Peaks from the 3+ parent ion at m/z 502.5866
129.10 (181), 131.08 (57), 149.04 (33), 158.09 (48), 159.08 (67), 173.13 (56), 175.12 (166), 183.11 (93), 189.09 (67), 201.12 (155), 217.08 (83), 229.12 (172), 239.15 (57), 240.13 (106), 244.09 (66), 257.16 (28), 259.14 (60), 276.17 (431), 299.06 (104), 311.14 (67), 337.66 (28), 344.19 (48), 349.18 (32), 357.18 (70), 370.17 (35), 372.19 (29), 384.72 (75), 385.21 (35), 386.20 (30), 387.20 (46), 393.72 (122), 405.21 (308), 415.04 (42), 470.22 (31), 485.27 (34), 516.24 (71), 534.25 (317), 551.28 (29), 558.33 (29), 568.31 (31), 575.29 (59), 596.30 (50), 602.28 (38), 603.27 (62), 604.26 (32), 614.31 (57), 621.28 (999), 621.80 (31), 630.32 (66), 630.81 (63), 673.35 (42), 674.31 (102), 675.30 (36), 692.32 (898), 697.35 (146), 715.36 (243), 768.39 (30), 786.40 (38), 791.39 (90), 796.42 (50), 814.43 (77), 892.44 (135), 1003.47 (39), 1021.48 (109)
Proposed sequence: LDQKETVASEETR
Confidence: 99%
PTMs: none; Theoretical neutral mass: 1504.7369 Da; Mass error: +0.7 ppm; Explained intensity: 82%; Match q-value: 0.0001; Precursor neutral mass: 1504.738 Da
Peak assignments: y1+ = 175.12 | y2+ = 276.17 | y3+ = 405.21 | y4+ = 534.25 | y5+ = 621.28 | y5++ = 311.14 | y6+ = 692.32 | y7+ = 791.39 | y8+ = 892.44 | y9+ = 1021.48 | y10++ = 575.29 | b2+ = 229.12 | b3+ = 357.18 | b4+ = 485.27 | b5+ = 614.31 | b6+ = 715.36 | b7+ = 814.43 | y1-NH3+ = 158.09 | y2-NH3+ = 259.14 | y3-H2O+ = 387.20 | y4-H2O+ = 516.24 | y5-H2O+ = 603.27 | y5-NH3+ = 604.26 | y6-H2O+ = 674.31 | y6-NH3+ = 675.30 | y6-H2O++ = 337.66 | y9-H2O+ = 1003.47 | y11-H2O++ = 630.32 | y11-NH3++ = 630.81 | b5-H2O+ = 596.30 | b6-H2O+ = 697.35 | b6-H2O++ = 349.18 | b7-H2O+ = 796.42 | a2+ = 201.12 | AS-CO internal = 131.08 | AS internal = 159.08 | SE-CO internal = 189.09 | SE internal = 217.08 | DQ internal = 244.09 | QK internal = 257.16 | DQK internal = 372.19 | QKE internal = 386.20

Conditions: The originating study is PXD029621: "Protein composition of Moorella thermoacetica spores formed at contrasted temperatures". organism=Moorella thermoacetica ATCC 39073. Spores lysed by bead beating, proteins given a short SDS-PAGE migration and in-gel trypsin digestion; nanoLC C18 75-min gradient on a Q Exactive Plus, data-dependent HCD, label-free spectral counting. Experimental condition: strain: ATCC 39073; material: spores; treatment: sporulation at 55 °C; medium: meat liver agar; extract: total spore protein extract. Protease: trypsin. The spectra come from Exactive Plus, and fragmentation was by HCD.